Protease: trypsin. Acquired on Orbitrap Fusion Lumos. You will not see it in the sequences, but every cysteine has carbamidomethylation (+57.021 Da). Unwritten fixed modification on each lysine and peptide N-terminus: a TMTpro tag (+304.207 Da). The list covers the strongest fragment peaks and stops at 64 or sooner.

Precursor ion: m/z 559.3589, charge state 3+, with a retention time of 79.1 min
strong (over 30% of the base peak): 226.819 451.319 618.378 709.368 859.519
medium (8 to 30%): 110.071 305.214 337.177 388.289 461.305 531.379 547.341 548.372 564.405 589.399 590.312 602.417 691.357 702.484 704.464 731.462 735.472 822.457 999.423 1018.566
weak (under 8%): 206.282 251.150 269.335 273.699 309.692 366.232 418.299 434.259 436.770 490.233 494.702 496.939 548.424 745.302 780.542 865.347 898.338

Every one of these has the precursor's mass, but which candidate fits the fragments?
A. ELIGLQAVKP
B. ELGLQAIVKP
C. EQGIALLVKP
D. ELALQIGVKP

The answer is D.

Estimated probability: 99%
Matched peaks:
tag ion	305.214
b1	434.259
b2	547.341
y2	548.372
internal-GVK	589.399
b3	618.378
internal-IGVK	702.484
y4	704.464
b4	731.462
b5	859.519